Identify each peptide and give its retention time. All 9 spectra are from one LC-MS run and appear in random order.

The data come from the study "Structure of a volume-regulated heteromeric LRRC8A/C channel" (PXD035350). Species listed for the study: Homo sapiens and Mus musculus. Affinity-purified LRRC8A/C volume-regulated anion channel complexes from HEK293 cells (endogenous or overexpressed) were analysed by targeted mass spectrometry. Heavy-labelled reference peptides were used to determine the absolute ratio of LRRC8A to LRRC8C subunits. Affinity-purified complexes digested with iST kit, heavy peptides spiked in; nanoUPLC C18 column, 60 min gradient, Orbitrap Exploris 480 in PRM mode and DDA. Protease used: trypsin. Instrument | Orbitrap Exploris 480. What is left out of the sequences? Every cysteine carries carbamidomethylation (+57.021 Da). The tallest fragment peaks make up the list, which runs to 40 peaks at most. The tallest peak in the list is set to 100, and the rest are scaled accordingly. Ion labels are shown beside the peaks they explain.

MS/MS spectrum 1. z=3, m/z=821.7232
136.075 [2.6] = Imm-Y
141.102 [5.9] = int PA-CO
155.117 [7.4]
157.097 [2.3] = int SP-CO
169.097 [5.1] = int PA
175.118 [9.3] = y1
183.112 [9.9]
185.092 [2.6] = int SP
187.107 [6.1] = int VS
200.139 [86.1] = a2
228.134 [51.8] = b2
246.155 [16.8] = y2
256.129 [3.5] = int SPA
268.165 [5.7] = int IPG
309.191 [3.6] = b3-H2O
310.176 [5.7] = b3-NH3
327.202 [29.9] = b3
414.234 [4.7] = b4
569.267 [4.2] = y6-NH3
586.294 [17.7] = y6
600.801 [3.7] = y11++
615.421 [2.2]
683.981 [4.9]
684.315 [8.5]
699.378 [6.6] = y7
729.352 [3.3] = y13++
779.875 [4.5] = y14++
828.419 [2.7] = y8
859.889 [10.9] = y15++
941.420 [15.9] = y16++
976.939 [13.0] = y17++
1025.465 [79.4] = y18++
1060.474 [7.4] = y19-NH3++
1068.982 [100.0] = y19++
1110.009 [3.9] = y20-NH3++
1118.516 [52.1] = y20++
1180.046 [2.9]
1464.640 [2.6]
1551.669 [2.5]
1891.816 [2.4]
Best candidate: NLVSPAYCTQESREEIPGGEAR - 99%
Elution time: 63.2 minutes

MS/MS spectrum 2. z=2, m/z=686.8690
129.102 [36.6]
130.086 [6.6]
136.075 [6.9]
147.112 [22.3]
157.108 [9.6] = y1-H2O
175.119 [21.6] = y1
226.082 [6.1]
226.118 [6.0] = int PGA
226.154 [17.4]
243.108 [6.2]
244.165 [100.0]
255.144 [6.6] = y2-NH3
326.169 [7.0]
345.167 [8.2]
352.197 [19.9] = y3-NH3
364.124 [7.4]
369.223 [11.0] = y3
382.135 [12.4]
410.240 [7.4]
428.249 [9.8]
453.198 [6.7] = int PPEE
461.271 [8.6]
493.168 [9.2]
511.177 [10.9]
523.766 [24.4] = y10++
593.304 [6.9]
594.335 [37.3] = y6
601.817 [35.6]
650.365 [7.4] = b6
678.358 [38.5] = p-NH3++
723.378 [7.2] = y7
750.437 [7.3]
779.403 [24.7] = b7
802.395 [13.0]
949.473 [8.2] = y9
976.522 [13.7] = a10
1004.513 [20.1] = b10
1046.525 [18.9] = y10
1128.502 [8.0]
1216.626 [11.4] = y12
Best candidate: RGIPPEEPGAPPR - 99%
Elution time: 41.2 minutes

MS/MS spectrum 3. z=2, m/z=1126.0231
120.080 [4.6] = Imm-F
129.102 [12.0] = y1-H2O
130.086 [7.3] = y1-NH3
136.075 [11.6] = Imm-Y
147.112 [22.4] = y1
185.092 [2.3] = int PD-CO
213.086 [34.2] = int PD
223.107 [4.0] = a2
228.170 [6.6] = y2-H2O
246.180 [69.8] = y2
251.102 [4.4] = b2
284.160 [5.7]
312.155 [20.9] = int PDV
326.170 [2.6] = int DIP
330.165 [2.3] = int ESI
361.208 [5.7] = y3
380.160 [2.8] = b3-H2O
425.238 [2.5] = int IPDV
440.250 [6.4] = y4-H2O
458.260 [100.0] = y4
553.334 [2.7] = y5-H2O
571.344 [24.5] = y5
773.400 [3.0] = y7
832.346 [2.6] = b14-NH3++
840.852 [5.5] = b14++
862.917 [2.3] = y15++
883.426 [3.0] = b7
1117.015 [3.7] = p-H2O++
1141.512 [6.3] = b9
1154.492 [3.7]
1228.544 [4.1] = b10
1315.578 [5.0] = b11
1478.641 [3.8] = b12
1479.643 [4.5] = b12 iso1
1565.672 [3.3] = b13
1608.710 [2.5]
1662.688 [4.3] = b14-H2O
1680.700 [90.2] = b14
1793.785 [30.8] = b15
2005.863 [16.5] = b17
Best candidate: YSFESIREESSYSDIPDVK - 99%
Elution time: 82.1 minutes

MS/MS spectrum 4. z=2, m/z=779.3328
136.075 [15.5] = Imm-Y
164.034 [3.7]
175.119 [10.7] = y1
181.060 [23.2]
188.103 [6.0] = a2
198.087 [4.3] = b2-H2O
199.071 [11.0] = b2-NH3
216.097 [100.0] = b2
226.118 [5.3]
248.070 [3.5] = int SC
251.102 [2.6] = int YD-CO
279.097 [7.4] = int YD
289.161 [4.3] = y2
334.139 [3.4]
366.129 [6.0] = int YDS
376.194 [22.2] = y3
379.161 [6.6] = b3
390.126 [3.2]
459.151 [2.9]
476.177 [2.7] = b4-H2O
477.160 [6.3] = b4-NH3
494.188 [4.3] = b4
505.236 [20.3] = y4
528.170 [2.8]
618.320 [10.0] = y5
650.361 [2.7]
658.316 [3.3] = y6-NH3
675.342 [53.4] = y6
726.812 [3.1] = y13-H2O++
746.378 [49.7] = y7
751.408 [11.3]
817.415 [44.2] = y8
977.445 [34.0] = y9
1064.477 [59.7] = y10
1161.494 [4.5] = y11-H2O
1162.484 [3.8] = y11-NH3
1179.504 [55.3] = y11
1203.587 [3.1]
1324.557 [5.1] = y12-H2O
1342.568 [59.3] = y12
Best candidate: SQYDSCAAGLESNR - 99%
Elution time: 42.4 minutes

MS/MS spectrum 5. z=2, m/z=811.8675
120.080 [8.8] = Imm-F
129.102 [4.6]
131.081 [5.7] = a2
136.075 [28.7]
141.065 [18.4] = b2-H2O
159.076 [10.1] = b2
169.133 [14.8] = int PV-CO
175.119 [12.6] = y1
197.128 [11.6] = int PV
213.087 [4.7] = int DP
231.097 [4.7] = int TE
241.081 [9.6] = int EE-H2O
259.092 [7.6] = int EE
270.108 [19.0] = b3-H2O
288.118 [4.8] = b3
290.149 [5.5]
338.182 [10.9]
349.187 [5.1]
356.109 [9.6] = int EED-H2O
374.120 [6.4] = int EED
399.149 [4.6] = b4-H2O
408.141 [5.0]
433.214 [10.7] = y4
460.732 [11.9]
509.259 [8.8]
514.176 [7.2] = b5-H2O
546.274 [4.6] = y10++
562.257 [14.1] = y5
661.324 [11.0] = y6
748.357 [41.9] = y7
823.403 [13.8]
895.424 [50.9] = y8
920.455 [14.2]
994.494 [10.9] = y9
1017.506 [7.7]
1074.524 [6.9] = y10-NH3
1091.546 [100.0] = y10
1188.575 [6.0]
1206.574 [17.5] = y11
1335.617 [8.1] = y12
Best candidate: GTEEDPVFSVENSGR - 99%
Elution time: 64.6 minutes

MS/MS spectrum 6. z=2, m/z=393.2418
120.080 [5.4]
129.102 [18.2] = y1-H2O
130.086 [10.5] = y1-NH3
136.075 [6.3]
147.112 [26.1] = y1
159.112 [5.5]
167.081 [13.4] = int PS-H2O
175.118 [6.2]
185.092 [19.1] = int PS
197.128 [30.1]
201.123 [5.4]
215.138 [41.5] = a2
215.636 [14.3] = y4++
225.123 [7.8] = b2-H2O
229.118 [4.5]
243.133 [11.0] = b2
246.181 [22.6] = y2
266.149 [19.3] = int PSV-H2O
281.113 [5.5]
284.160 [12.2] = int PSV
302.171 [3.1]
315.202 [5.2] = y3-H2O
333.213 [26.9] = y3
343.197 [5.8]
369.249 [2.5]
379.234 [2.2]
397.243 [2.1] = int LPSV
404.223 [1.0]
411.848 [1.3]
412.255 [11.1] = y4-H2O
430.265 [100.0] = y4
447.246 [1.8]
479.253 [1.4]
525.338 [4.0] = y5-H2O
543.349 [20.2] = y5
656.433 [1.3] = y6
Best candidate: ELLPSVK - 99%
Elution time: 59.6 minutes

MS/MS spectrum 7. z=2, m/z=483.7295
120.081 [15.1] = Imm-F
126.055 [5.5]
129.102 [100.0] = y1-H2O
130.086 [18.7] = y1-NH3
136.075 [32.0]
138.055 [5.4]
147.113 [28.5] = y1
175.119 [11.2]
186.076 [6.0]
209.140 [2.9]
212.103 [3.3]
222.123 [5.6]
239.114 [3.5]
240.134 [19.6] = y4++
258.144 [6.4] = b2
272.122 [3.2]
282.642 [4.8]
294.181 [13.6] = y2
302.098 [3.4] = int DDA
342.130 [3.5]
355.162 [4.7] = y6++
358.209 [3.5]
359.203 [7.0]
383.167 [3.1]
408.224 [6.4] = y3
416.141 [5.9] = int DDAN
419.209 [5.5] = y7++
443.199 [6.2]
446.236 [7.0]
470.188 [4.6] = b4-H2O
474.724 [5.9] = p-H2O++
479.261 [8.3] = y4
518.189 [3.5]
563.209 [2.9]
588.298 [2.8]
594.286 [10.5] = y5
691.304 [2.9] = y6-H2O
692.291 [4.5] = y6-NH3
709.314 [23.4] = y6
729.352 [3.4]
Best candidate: EKDDANFK - 99%
Elution time: 19.7 minutes

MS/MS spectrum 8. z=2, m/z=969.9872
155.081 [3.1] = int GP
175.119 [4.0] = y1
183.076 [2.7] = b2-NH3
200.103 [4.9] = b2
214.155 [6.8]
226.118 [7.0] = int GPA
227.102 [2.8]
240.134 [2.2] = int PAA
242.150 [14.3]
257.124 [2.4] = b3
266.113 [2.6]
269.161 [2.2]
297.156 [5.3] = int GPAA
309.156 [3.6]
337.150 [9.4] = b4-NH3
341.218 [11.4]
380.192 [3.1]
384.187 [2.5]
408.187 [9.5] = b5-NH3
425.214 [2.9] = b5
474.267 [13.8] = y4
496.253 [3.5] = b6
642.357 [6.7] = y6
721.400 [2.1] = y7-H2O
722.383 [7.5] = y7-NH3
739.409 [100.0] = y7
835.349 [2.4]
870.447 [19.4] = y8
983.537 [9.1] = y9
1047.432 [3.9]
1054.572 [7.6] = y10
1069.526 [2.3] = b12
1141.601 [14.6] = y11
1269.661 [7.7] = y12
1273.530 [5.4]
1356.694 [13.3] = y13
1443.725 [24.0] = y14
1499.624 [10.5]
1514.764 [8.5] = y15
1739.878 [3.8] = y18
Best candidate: AQGPAASSQSALMPPAPTTR - 99%
Elution time: 62.4 minutes

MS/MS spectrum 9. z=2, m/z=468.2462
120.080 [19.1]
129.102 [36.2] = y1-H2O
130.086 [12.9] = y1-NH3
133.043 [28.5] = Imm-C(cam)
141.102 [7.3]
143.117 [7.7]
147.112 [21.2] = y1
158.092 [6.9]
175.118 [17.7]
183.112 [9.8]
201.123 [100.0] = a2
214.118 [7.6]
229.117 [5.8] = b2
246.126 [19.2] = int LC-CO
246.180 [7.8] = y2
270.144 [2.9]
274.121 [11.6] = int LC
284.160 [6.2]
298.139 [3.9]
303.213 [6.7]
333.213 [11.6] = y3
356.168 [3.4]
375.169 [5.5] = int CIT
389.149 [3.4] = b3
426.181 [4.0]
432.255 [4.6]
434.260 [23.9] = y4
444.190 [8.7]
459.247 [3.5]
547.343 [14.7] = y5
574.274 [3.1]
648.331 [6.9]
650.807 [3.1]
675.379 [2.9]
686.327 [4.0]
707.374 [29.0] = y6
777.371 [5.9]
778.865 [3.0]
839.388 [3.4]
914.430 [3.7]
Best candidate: DLCITSVK - 99%
Probable co-eluting peptide: GGVVNAAKEEHETDEKR/4 at m/z 467.98, with 175.118 [y1], 214.118 [b3], 303.213 [y2], 432.255 [y3], 648.331 [y5], 777.371 [y6], 914.430 [y7]
Elution time: 58.3 minutes